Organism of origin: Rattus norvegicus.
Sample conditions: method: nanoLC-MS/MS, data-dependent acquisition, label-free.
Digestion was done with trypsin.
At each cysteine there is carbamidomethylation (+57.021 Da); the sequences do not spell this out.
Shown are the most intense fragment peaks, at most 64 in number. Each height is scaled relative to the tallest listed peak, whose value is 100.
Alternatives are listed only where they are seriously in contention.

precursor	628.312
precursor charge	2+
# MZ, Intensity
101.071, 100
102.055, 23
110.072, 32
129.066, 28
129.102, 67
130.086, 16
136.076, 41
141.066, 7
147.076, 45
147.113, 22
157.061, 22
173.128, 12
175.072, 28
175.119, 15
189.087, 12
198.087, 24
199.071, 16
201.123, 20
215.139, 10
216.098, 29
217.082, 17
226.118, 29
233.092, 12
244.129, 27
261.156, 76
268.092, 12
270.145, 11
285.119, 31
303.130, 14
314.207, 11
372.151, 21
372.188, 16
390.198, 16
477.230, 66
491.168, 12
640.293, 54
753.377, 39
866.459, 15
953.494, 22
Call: SSQSLLYSENK
Probability: 99%
Theoretical neutral mass: 1254.6092 Da | Explained intensity: 84% | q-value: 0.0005
Marked peaks: imm. Q (101.071), imm. E (102.055), y1-H2O (129.102), y1-NH3 (130.086), imm. Y (136.076), a2 (147.076), y1 (147.113), b2-H2O (157.061), internal SL-CO (173.128), b2 (175.072), internal SE-CO (189.087), internal SQ-H2O (198.087), internal SE-H2O (199.071), internal SL (201.123), internal SQ (216.098), internal SE (217.082), y2-NH3 (244.129), y2 (261.156), b3-H2O (285.119), b3 (303.130), internal SLL (314.207), b4-H2O (372.151), y3-H2O (372.188), y3 (390.198), y4 (477.230), y5 (640.293), y6 (753.377), y7 (866.459), y8 (953.494)